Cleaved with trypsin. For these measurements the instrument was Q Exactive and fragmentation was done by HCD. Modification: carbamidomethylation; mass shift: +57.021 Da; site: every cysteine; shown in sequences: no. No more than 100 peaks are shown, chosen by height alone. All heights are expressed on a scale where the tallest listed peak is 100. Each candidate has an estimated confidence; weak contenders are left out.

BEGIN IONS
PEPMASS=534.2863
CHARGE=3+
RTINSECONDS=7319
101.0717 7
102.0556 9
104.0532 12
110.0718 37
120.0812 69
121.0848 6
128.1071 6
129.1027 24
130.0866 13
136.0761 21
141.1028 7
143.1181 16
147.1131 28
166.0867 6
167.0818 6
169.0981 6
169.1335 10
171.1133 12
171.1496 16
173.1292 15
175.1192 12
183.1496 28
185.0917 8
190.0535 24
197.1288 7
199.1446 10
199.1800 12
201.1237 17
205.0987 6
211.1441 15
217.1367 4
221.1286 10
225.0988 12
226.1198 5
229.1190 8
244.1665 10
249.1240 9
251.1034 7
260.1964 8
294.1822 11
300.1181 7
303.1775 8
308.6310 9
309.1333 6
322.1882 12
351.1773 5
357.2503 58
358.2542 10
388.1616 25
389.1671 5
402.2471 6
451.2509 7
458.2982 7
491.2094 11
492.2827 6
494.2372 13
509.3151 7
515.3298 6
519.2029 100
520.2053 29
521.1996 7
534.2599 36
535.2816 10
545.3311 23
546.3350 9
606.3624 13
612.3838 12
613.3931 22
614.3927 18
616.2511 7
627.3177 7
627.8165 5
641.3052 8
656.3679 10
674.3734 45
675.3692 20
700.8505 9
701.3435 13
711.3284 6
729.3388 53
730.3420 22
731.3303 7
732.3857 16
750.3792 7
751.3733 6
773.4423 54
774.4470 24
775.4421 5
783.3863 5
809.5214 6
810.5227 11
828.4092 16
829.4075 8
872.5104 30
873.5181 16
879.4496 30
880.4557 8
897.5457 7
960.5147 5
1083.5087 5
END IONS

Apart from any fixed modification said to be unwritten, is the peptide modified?
No modification to report.

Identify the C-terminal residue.
Lysine, K.

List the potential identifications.
HSYMPIVVESTPLK 0.99

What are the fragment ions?
- imm E, 102.0556
- imm M, 104.0532
- imm H, 110.0718
- y_1-H2O, 129.1027
- y_1-NH3, 130.0866
- imm Y, 136.0761
- y_1, 147.1131
- int(VV-CO), 171.1496
- int(PI-CO), 183.1496
- int(VV), 199.1446
- int(VE-CO), 201.1237
- int(PI), 211.1441
- b_2, 225.0988
- int(VE), 229.1190
- int(SY), 251.1034
- y_2, 260.1964
- b_5 2+, 308.6310
- b_5 2+ isotope, 309.1333
- y_3, 357.2503
- y_3 isotope, 358.2542
- b_3, 388.1616
- b_3 isotope, 389.1671
- y_4, 458.2982
- a_4, 491.2094
- b_4, 519.2029
- b_4 isotope, 520.2053
- y_5, 545.3311
- y_5 isotope, 546.3350
- b_5, 616.2511
- y_6-H2O, 656.3679
- y_6, 674.3734
- a_6, 701.3435
- b_6-H2O, 711.3284
- b_6, 729.3388
- b_6 isotope, 730.3420
- y_7, 773.4423
- y_7 isotope, 774.4470
- b_7, 828.4092
- b_7 isotope, 829.4075
- y_8, 872.5104
- y_8 isotope, 873.5181

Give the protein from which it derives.
Cytochrome c oxidase subunit 2 (MT-CO2, P18944, Gallus gallus), residues 203 to 216; the same sequence is also encoded elsewhere (other genes: 1).

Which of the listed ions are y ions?
y1, y2, y3, y4, y5, y6, y7 and y8.